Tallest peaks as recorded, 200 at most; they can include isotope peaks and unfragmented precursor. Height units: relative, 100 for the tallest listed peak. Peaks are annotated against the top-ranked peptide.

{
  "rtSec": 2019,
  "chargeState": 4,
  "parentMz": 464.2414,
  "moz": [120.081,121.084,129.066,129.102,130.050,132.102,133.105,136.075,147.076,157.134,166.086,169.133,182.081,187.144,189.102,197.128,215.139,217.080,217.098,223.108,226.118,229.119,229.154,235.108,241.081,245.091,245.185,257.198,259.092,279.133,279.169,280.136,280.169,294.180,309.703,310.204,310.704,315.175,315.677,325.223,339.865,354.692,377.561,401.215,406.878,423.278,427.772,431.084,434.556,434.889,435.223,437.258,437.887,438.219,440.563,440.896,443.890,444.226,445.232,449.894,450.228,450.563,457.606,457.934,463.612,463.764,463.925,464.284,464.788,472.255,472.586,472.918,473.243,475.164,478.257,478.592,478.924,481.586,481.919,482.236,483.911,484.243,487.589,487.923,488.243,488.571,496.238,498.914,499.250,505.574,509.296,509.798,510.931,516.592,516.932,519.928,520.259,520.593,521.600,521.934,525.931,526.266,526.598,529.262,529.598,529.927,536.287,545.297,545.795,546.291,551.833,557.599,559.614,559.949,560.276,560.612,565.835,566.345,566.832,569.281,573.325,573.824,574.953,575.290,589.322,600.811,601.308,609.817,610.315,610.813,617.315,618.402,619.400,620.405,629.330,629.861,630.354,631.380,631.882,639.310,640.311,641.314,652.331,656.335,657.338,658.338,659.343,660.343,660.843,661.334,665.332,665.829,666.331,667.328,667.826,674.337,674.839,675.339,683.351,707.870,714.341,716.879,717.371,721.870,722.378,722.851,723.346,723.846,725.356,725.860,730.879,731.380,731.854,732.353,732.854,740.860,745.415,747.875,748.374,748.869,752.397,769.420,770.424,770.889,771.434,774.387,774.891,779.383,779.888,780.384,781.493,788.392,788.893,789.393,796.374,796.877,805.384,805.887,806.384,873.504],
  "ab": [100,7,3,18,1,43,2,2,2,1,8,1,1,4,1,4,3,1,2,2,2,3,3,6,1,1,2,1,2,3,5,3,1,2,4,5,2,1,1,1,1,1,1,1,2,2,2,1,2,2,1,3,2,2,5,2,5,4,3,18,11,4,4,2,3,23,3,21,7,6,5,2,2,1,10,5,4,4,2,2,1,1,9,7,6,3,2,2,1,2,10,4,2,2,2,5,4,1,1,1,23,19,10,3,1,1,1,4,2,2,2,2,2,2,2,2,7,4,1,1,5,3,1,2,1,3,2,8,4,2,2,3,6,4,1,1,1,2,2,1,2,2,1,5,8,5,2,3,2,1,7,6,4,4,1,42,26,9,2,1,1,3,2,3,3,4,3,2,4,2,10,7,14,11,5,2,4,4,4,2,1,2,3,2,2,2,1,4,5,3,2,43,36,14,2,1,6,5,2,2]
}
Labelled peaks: y1 132.102, y2 279.169, b5 617.315, b6 745.415, b7 873.504, b7++ 437.258, b9++ 545.297, b10++ 609.817, b10+++ 406.878, b11++ 674.337, b11+++ 449.894, b12++ 730.879, b12+++ 487.589, b13++ 788.392, b13+++ 525.931, b14+++ 574.953, b9-H2O++ 536.287, b10-H2O++ 600.811, b11-H2O++ 665.332, b12-H2O++ 721.870, b13-H2O++ 779.383, a5 589.322, internal SE 217.080, internal ID 229.119, internal EE-H2O 241.081, internal KK 257.198, internal EE 259.092, internal SEEE 475.164, imm(F) 120.081, imm(F) iso1 121.084, y1 iso1 133.105, b11+++ iso1 450.228, b11+++ iso2 450.563, b12+++ iso1 487.923, b13+++ iso1 526.266, b13+++ iso2 526.598, b9++ iso1 545.795, b14+++ iso1 575.290, b10-H2O++ iso1 601.308, b10++ iso1 610.315, b10++ iso2 610.813, b11-H2O++ iso1 665.829, b11-H2O++ iso2 666.331, b11++ iso1 674.839, b11++ iso2 675.339, b12-H2O++ iso1 722.378, b12++ iso1 731.380, b13-H2O++ iso1 779.888, b13-H2O++ iso2 780.384, b13++ iso1 788.893, b13++ iso2 789.393
ID: RC[+57.0215]KTAKKSEEEIDFL, 99%
PTMs: carbamidomethylation on C2
Monoisotopic mass: 1852.9353 Da
Mass error: +0.6 ppm
Bond coverage: 9 of 14
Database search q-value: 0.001
Protein match: Eukaryotic translation initiation factor 3 subunit L (EIF3L, Q9Y262)
Protein positions: 201-215
Species: Homo sapiens
Neutral mass: 1852.936 Da

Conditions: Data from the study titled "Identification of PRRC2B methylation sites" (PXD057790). In terms of species, the sample is from Homo sapiens. Sample details: strain: HEK 293T; extract: chymotrypsin digest. Enzyme: chymotrypsin. Instrument: Q Exactive; fragmentation: HCD.